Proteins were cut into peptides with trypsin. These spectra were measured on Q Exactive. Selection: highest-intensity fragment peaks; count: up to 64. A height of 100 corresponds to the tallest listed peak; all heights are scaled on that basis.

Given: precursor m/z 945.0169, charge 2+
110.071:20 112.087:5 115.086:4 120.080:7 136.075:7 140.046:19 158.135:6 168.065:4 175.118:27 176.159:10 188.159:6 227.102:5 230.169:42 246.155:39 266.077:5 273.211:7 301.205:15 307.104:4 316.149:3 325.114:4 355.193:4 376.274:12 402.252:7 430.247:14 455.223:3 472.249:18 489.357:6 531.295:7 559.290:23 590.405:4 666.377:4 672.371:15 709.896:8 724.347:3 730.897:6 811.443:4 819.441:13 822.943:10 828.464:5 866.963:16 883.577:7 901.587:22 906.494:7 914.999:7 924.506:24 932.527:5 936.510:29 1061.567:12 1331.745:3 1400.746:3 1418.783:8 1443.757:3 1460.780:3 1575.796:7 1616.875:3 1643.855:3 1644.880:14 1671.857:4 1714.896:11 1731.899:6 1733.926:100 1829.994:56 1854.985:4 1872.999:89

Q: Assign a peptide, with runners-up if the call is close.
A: (tmt)-AEELFLESIRPEAR
Match probability: 0.99

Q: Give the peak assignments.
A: 175.118 = y1+, 246.155 = y2+, 472.249 = y4+, 828.464 = y7+, 301.205 = b1+, 430.247 = b2+, 559.290 = b3+, 672.371 = b4+, 819.441 = b5+, 932.527 = b6+, 1061.567 = b7+, 455.223 = y4-NH3+, 811.443 = y7-NH3+, 1400.746 = b10-NH3+, 273.211 = a1+, 402.252 = a2+, 531.295 = a3+, 936.510 = p-NH3++, 112.087 = imm(R-NH3), 120.080 = imm(F), 230.169 = whole tag

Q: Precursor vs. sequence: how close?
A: Theory gives m/z 945.0201; the error is then -3.4 ppm.